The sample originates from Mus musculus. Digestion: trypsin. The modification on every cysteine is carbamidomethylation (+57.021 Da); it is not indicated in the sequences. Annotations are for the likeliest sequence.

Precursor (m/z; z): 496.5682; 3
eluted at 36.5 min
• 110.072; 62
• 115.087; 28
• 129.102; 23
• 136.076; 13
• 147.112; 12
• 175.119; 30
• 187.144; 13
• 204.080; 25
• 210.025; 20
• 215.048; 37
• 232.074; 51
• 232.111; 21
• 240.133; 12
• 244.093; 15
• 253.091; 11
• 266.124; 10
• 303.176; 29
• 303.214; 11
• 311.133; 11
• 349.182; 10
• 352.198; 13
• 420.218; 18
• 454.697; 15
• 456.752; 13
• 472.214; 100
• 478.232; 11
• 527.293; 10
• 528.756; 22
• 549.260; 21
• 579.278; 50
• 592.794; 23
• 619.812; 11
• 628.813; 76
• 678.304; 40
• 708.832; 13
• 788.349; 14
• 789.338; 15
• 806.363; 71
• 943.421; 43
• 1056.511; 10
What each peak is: 175.119 y1, 349.182 y3, 420.218 y4, 549.260 y5, 678.304 y6, 806.363 y7, 943.421 y8, 472.214 y8^2, 1056.511 y9, 528.756 y9^2, 579.278 y10^2, 628.813 y11^2, 708.832 y12^2, 232.074 b2, 788.349 y7-H2O, 789.338 y7-NH3, 619.812 y11-H2O^2, 204.080 a2, 266.124 internal-HQ, 352.198 internal-TLH, 110.072 imm(H)
Sequences that fit: {"ACVTLHQEEASSR": "99%"}
Modifications: only the fixed ones
Intensity explained: 68%
Bonds covered: 11 of 12
Protein match: Semaphorin-4D (Sema4d, O09126)
Location: 528-540
Species: Mus musculus